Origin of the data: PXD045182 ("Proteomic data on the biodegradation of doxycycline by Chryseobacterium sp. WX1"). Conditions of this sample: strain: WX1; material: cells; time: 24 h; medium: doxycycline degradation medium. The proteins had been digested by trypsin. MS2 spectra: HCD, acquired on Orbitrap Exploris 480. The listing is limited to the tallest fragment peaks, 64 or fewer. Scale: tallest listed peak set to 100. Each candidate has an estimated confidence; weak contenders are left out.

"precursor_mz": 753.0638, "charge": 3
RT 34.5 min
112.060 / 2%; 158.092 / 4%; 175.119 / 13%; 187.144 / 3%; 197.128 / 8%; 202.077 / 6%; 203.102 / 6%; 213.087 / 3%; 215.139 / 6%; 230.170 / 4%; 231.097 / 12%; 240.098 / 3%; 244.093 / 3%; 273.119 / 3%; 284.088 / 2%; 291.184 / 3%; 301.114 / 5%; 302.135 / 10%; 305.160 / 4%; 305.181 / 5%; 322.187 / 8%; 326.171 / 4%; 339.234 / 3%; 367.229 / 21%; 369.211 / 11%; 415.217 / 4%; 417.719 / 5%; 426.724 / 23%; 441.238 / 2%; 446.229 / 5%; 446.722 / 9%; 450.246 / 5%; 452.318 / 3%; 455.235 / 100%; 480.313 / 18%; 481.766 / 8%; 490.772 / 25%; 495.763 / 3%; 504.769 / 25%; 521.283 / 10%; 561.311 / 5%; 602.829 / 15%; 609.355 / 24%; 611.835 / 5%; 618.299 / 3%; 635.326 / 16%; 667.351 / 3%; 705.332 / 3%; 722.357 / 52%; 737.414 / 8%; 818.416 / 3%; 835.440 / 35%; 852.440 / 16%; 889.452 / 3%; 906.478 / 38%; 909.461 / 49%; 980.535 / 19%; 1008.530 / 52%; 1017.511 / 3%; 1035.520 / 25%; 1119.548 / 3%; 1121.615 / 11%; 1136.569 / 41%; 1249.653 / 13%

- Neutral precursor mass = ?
  Neutral mass: 2256.170 Da; formula: (m/z − 1.00728) × 3.

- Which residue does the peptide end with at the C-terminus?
  Arginine, symbol R.

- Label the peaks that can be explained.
  y1 +R at 175.119; y2 +F at 322.187; y3 +Q at 450.246; y4 +A at 521.283; y5 +N at 635.326; y6 +S at 722.357; y7 +L at 835.440; y8 +A at 906.478; y9 +E at 1035.520; y10 +T at 1136.569; y11 +I at 1249.653; b1 +(tmt)-H at 367.229; b2 +I at 480.313; b3 +E at 609.355; b3 2+ at 305.181; b4 +Q at 737.414; b4 2+ at 369.211; b5 +D at 852.440; b5 2+ at 426.724; b6 +G at 909.461; b6 2+ at 455.235; b7 +V at 1008.530; b7 2+ at 504.769; b8 +I at 1121.615; b8 2+ at 561.311; b9 2+ +T at 611.835; y1-NH3 at 158.092; y2-NH3 at 305.160; y5-NH3 at 618.299; y6-NH3 at 705.332; y7-NH3 at 818.416; y9-H2O at 1017.511; y10-NH3 at 1119.548; b5-H2O 2+ at 417.719; b6-H2O 2+ at 446.229; b6-NH3 2+ at 446.722; b7-H2O 2+ at 495.763; b9-H2O 2+ at 602.829; b10-H2O 2+ at 667.351; a1 at 339.234; a2 at 452.318; a7 at 980.535; IT-CO internal at 187.144; IT-H2O internal at 197.128; TE-CO internal at 203.102; TE-H2O internal at 213.087; IT internal at 215.139; TE internal at 231.097; QD internal at 244.093; SNA internal at 273.119; QDG internal at 301.114; TEA internal at 302.135; ITEA internal at 415.217; intact tag at 230.170

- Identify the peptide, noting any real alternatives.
  (tmt)-HIEQDGVITEALSNAQFR
ID confidence: 99%
Other contenders: none found

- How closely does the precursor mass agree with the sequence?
  That is an error of -0.3 ppm, since the calculated m/z is 753.0640.